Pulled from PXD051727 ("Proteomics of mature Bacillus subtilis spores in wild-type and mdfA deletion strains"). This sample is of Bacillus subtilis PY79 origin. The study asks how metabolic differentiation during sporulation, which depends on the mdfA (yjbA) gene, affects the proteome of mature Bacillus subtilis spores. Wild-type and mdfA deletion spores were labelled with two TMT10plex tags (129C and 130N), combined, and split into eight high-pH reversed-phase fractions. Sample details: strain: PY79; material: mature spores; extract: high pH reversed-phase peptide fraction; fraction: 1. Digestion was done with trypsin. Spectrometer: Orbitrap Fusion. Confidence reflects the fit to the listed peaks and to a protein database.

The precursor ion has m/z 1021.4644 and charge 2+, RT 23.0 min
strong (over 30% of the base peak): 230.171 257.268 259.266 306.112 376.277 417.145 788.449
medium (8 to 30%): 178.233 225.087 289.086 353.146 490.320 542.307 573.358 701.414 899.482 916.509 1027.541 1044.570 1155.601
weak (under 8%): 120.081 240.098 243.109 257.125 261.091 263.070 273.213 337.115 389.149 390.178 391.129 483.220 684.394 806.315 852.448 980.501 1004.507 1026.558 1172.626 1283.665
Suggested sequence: [Acetyl]-MDQFNQQQQSQM[Oxidation]NK[TMT6plex]
Probability: 99%
Not ruled out: none close
PTMs: acetylation on the N-terminus, oxidation on M12 and a TMT 6/10/11-plex tag on K14; Chemical formula: C80[13C]4H133N24[15N]O30S2; Theoretical neutral mass: 2040.9196 Da; Precursor error: -2.6 ppm; Bond coverage: 7 of 13; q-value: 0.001; Organism: Bacillus subtilis; Measured neutral mass: 2040.914 Da; Residues the ladder does not order: M1-D2, F4-Q6, S10-M12
Interpreted peaks:
120.081: immonium F
230.171: cleaved tag
261.091: a2
289.086: b2
376.277: y1
389.149: a3
390.178: internal QFN
417.145: b3
490.320: y2
573.358: y3-CH4SO
701.414: y4-CH4SO
788.449: y5-CH4SO
806.315: b6
852.448: y5
916.509: y6-CH4SO
980.501: y6
1044.570: y7-CH4SO
1172.626: y8-CH4SO